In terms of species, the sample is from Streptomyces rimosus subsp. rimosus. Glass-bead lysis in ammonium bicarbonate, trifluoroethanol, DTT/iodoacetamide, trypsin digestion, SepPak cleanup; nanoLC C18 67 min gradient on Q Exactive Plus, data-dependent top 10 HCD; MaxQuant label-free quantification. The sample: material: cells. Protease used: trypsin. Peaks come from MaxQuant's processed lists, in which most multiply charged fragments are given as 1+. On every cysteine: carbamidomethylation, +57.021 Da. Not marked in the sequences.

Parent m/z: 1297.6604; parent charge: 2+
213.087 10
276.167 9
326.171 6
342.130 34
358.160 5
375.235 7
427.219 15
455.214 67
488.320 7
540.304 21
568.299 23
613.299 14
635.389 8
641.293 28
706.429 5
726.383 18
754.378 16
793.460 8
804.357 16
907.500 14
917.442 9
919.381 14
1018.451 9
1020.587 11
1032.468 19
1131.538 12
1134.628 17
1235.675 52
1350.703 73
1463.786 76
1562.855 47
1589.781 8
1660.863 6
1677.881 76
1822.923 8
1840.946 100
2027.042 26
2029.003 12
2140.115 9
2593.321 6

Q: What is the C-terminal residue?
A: Arginine [R].

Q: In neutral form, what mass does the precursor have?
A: Evaluating 2 × (m/z − 1.00728) gives 2593.306 Da.

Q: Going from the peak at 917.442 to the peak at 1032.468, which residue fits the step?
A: The difference is 115.026, which corresponds to aspartate (D), residue mass 115.027.

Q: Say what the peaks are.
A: {"276.17": "y2 +TR", "375.24": "y3 +V", "488.32": "y4 +L", "635.39": "y5 +F", "706.43": "y6 +A", "793.46": "y7 +S", "907.50": "y8 +N", "1020.59": "y9 +L", "1134.63": "y10 +N", "1235.68": "y11 +T", "1350.70": "y12 +D", "1463.79": "y13 +I", "1562.86": "y14 +V", "1677.88": "y15 +D", "1840.95": "y16 +Y", "2027.04": "y17 +W", "2140.12": "y18 +L", "326.17": "b3 +IPD", "455.21": "b4 +E", "568.30": "b5 +L", "754.38": "b6 +W", "917.44": "b7 +Y", "1032.47": "b8 +D", "1131.54": "b9 +V", "1660.86": "y15-NH3", "1822.92": "y16-H2O", "427.22": "a4", "540.30": "a5", "726.38": "a6", "213.09": "int PD", "342.13": "int PDE", "358.16": "int DEL", "641.29": "int PDELW", "804.36": "int PDELWY"}

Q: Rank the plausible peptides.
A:
  IPDELWYDVIDTNLNSAFLVTR, 99%

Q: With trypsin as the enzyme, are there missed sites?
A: There are none.

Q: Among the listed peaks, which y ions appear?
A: y2, y3, y4, y5, y6, y7, y8, y9, y10, y11, y12, y13, y14, y15, y16, y17 and y18.